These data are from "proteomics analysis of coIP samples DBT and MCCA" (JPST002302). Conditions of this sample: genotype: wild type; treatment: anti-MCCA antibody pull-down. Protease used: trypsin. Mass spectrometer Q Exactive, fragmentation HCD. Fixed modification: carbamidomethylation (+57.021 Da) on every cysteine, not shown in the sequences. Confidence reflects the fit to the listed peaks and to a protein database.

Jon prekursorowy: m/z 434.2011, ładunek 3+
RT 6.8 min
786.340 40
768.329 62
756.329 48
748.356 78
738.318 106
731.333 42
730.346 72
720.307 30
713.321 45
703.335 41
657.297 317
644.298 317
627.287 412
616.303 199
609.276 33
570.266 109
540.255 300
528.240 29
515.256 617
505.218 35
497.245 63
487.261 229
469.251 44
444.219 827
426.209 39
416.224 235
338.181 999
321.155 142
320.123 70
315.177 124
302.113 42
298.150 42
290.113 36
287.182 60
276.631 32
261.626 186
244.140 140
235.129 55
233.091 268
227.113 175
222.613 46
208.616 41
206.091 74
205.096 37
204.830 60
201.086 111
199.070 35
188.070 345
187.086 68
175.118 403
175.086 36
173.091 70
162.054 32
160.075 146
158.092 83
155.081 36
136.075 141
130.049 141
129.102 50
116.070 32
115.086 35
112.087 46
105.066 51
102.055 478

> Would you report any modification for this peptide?
Yes, modified as follows: oxidation on M8.

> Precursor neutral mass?
M = (m/z − 1.00728) × 3 = 1299.581 Da.

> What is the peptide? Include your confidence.
SRAEAESM(ox)YQI (95%)

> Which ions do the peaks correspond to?
102.055: immonium E
112.087: immonium R-NH3
136.075: immonium Y
158.092: b3++
222.613: b4++
227.113: b2-NH3
244.140: b2
287.182: a3
298.150: b3-NH3
315.177: b3
416.224: a4
426.209: b4-H2O
444.219: b4
487.261: a5
497.245: b5-H2O
515.256: b5
616.303: a6
644.298: b6
703.335: a7
713.321: b7-H2O
731.333: b7
768.329: y6-H2O
786.340: y6

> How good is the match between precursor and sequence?
m/z (calc) = 434.1994; error = +3.8 ppm.

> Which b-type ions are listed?
b2, b3, b4, b5, b6 and b7.